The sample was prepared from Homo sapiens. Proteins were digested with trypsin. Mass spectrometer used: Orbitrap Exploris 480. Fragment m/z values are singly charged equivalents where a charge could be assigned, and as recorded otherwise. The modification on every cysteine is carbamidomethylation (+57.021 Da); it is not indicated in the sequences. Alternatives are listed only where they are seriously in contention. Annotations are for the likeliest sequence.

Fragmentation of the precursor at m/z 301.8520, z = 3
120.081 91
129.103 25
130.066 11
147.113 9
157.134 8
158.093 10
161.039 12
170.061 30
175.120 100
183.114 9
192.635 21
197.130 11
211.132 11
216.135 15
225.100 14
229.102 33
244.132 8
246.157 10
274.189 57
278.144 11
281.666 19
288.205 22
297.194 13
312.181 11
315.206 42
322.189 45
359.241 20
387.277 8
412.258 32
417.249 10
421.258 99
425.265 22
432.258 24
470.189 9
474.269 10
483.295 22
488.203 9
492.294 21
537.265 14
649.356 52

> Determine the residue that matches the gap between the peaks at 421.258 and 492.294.
The spacing comes out at 71.036. That corresponds to alanine (A), residue mass 71.037.

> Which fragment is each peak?
120.08 imm. F, 158.09 y1-NH3, 175.12 y1, 197.13 int(VP), 211.13 y3^2, 216.14 b2, 274.19 y2, 297.19 b3-H2O, 315.21 b3, 412.26 b4, 421.26 y3, 483.30 b5, 492.29 y4

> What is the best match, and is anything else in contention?
SKVPAFVR
Probability: 0.99

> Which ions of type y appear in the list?
y1, y2, y3 and y4.